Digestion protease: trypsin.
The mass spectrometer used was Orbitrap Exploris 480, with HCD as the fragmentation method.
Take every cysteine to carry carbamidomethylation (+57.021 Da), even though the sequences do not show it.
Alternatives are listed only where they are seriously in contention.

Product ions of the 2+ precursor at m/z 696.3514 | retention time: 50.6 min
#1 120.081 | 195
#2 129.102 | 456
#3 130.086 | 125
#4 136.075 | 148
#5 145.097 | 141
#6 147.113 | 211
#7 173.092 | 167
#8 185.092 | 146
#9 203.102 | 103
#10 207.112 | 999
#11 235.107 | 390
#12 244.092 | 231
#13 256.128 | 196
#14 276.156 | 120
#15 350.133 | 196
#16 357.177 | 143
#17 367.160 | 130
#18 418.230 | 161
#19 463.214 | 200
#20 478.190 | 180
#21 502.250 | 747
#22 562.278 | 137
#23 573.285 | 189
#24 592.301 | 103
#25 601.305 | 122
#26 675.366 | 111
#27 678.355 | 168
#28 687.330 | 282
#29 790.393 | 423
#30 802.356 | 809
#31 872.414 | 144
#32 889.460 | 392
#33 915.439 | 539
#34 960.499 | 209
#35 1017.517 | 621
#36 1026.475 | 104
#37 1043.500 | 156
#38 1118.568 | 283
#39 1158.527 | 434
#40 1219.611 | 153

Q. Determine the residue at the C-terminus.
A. Lysine (K).

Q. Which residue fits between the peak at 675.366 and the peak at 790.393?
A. gap=115.027; residue=aspartate (D); residue mass=115.027

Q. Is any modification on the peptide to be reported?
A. Nope.

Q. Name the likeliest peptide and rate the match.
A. {"ATTTGAVDLVNSDK": 0.99}

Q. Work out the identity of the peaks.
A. 147.113 y1; 463.214 y4; 562.278 y5; 675.366 y6; 790.393 y7; 889.460 y8; 960.499 y9; 1017.517 y10; 1118.568 y11; 1219.611 y12; 173.092 b2; 129.102 y1-H2O; 130.086 y1-NH3; 601.305 y12-H2O++; 256.128 b3-H2O; 357.177 b4-H2O; 145.097 a2

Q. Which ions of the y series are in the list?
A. y1, y4, y5, y6, y7, y8, y9, y10, y11 and y12.

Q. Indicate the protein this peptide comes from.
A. TonB-dependent receptor (DW712_21945, A0A414L084, Bacteroides intestinalis), residues 151 to 164; the same sequence is also encoded elsewhere (other genes: 1).